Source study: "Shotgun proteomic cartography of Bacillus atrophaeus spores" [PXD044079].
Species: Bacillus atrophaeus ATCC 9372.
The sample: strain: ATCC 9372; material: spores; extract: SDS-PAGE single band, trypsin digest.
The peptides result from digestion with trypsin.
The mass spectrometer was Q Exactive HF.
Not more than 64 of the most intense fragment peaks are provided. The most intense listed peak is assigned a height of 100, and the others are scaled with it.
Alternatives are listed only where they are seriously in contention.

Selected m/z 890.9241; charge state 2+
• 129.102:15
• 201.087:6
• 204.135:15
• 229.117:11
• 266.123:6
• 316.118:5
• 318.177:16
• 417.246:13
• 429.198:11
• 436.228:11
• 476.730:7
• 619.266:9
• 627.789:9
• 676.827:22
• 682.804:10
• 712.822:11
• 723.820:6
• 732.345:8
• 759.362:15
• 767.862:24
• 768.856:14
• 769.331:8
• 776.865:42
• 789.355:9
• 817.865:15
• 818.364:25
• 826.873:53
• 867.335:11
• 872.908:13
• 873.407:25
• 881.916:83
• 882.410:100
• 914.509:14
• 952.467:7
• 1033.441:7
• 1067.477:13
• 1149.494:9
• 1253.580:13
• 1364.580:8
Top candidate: LDAEVSVDGNNLVVNGK and a calcium ion in place of two protons (+37.947 Da), position not fixed by the fragments - strong
Observed mass: 1779.834 Da
Assigned peaks:
• 129.102:15 (y1-18)
• 201.087:6 (int. AE)
• 204.135:15 (y2)
• 229.117:11 (b2)
• 266.123:6 (none)
• 316.118:5 (none)
• 318.177:16 (y3)
• 417.246:13 (y4)
• 429.198:11 (b4)
• 436.228:11 (none)
• 476.730:7 (none)
• 619.266:9 (none)
• 627.789:9 (none)
• 676.827:22 (y13(2+))
• 682.804:10 (none)
• 712.822:11 (none)
• 723.820:6 (none)
• 732.345:8 (y14-18(2+))
• 759.362:15 (none)
• 767.862:24 (y15-18(2+))
• 768.856:14 (none)
• 769.331:8 (none)
• 776.865:42 (y15(2+))
• 789.355:9 (none)
• 817.865:15 (none)
• 818.364:25 (none)
• 826.873:53 (none)
• 867.335:11 (b8)
• 872.908:13 (none)
• 873.407:25 (none)
• 881.916:83 (precursor-18(2+))
• 882.410:100 (precursor-17(2+))
• 914.509:14 (y9)
• 952.467:7 (none)
• 1033.441:7 (none)
• 1067.477:13 (y10)
• 1149.494:9 (none)
• 1253.580:13 (y12)
• 1364.580:8 (none)